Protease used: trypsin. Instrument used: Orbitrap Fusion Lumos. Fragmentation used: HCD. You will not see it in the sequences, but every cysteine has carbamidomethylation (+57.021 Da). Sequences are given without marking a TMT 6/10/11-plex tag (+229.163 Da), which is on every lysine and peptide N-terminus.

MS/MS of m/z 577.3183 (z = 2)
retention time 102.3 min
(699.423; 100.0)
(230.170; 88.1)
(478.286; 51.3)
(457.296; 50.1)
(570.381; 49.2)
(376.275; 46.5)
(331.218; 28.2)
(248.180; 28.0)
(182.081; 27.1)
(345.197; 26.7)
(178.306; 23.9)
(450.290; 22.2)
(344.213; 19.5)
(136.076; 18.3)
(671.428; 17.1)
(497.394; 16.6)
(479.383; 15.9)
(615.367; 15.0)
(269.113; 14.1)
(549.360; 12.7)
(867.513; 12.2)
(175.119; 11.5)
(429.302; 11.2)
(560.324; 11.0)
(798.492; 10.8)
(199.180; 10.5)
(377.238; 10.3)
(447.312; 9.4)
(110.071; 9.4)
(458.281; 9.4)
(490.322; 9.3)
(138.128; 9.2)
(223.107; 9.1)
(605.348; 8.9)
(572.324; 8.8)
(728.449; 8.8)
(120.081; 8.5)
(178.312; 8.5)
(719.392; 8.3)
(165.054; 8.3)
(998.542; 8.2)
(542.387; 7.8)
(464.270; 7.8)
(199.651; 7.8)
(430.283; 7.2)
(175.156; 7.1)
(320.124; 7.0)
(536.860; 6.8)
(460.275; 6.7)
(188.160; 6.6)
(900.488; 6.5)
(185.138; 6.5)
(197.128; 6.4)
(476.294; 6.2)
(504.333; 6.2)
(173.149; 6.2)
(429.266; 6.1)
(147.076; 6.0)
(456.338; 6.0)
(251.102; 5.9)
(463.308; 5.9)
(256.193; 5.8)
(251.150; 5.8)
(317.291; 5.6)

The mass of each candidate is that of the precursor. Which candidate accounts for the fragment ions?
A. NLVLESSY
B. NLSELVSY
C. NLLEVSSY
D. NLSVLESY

C. Match counts for b and y ions: 5 for A, 4 for B, 7 for C and 4 for D.

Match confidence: 99%
Marked peaks: b_4 = 699.423, intact tag = 230.170, b_2 = 457.296, b_3 = 570.381, y_1 = 182.081, b_1 = 344.213, immonium Y = 136.076, a_4 = 671.428, y_2 = 269.113, b_6-H2O = 867.513, a_2 = 429.302, b_5 = 798.492, a_3 = 542.387, y_2-H2O = 251.102